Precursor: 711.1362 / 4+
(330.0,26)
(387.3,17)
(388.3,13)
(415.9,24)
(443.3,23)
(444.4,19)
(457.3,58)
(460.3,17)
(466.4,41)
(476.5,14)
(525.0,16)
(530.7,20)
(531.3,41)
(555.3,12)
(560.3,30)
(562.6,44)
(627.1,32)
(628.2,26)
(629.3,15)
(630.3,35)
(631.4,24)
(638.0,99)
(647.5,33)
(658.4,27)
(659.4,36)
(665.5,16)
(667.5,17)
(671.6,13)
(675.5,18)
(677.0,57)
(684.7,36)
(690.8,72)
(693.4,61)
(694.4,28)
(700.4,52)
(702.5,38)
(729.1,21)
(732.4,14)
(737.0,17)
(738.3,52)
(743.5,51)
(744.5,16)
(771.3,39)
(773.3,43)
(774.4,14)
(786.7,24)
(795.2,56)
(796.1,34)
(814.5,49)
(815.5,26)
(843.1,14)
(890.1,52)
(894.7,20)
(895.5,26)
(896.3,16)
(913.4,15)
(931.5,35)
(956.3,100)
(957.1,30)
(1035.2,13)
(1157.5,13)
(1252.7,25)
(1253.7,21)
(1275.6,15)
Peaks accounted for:
- b(3)++, 330.0
- b(4)++, 387.3
- b(5)++, 415.9
- y(4)+, 460.3
- b(6)++, 466.4
- y(9)++, 476.5
- y(5)+, 531.3
- y(13)+++, 562.6
- y(12)++, 627.1
- y(6)+, 630.3
- y(15)+++, 638.0
- b(3)+, 658.4
- y(16)+++, 671.6
- b(13)+++, 677.0
- y(17)+++, 690.8
- b(14)+++, 700.4
- b(15)+++, 738.3
- y(7)+, 743.5
- y(7)+ 13C, 744.5
- b(16)+++, 771.3
- b(4)+, 773.3
- b(4)+ 13C, 774.4
- y(8)+, 814.5
- y(8)+ 13C, 815.5
- y(13)++, 843.1
- b(20)+++, 890.1
- b(6)+, 931.5
- y(15)++, 956.3
- y(17)++, 1035.2
- b(8)+, 1157.5
- y(12)+, 1252.7
- y(12)+ 13C, 1253.7
Likeliest peptide: [TMTpro]-THDDGTPEK[TMTpro]PFGHALVAGIDR
Reliability: firm, 99%
Modified residues: a TMTpro tag on the N-terminus and a TMTpro tag on K9; Molecular formula: C113[13C]14H199N31[15N]4O38; Calculated monoisotopic mass: 2840.5066 Da; Precursor error: +3.2 ppm; Bond coverage: 13 of 20; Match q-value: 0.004; From protein: 60S ribosomal protein L27 (RpL27, Q9VBN5); Measured neutral mass: 2840.516 Da

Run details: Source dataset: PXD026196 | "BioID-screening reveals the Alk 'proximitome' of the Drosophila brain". The sample under study is from Drosophila melanogaster. The digesting enzyme was trypsin. Spectra were acquired by CID fragmentation; the instrument was Orbitrap Fusion Lumos. Fragment m/z values are accurate only to about 0.5.